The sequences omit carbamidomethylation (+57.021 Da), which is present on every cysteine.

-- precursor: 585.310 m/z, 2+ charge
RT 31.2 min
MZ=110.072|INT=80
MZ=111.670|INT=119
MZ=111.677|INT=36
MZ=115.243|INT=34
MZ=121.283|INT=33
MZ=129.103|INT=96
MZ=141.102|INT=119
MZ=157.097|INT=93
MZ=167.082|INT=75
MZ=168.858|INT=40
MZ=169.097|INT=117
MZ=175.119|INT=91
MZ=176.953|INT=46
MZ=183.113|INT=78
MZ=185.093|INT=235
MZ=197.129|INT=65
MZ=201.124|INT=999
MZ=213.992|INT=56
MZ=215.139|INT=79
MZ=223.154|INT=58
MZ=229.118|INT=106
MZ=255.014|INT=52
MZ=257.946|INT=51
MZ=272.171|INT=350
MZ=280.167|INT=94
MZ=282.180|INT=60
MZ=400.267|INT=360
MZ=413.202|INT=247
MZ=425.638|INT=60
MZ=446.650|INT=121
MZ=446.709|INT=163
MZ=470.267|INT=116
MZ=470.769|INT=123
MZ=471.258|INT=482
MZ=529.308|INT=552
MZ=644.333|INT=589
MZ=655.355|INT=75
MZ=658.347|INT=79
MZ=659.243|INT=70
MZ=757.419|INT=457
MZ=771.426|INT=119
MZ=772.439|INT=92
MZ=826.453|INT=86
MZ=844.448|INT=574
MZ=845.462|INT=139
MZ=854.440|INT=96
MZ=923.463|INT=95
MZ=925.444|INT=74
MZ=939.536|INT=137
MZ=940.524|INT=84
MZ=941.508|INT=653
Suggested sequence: DLPSLDEKPR
Estimated confidence: very high, 99%
Lower-ranked matches: none in contention
Elemental formula: C50H84N14O18; Calculated mass: 1168.6088 Da; Protein's organism: Homo sapiens
Annotated peaks:
- a_2, 201.124
- y_8, 941.508
- y_5, 644.333
- y_7, 844.448
- y_4, 529.308
- y_8^2, 471.258
- y_6, 757.419
- y_3, 400.267
- y_2, 272.171
- b_4, 413.202
- PS internal, 185.093
- b_2, 229.118
- PS-28 internal, 157.097
- y_1, 175.119
- PS-18 internal, 167.082

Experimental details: The sample was prepared from Homo sapiens. The peptide ions were fragmented by HCD.